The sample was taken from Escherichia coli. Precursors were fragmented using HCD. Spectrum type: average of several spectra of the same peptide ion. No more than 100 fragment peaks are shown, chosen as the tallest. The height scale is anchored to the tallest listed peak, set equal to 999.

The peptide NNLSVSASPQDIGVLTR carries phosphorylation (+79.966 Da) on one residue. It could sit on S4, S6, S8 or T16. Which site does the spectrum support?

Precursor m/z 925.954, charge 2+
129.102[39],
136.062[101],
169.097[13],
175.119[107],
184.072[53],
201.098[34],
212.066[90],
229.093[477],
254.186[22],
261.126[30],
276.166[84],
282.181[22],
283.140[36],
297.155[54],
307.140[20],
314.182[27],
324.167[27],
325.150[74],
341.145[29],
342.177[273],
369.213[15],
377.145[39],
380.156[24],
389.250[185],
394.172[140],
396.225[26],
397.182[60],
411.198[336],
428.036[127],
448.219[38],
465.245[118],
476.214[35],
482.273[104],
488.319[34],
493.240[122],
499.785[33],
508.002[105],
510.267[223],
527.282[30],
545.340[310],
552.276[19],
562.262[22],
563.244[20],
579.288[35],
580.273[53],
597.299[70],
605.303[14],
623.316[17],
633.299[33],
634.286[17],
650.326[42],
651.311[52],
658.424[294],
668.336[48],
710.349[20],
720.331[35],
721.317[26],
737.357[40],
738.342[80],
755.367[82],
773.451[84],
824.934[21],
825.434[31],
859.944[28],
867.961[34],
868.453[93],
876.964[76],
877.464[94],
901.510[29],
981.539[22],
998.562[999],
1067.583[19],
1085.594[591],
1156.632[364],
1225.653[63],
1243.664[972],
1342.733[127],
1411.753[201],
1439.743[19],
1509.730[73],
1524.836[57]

Ion evidence (y12 at 1243.664 and y13 at 1342.733) fits S4, not S6. The site that agrees with y10 at 1085.594, y11 at 1156.632 and y12 at 1243.664 is S4 and not S8. Compatible with y9 at 998.562, y10 at 1085.594 and y12 at 1243.664: S4. Not compatible: T16. NNLS[+79.9663]VSASPQDIGVLTR, with S4 as the site.

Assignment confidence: 0.99
Peaks accounted for: 175.12 [y1], 201.10 [a2], 212.07 [b2-NH3], 229.09 [b2], 276.17 [y2], 314.18 [a3], 324.17 [b3-H2O], 325.15 [b3-NH3], 341.15 [internal-PQD], 342.18 [b3], 380.16 [internal-LS[+79.9663]V], 389.25 [y3], 411.20 [b4-H3PO4], 488.32 [y4], 499.79 [y9(2+)], 510.27 [b5-H3PO4], 545.34 [y5], 597.30 [b6-H3PO4], 658.42 [y6], 668.34 [b7-H3PO4], 755.37 [y14(2+)], 773.45 [y7], 876.96 [p-H3PO4(2+)], 877.46 [p-H3PO4(2+)+i], 901.51 [y8], 981.54 [y9-NH3], 998.56 [y9], 1067.58 [y10-H2O], 1085.59 [y10], 1156.63 [y11], 1225.65 [y12-H2O], 1243.66 [y12], 1342.73 [y13], 1411.75 [y14-H3PO4], 1509.73 [y14], 1524.84 [y15-H3PO4]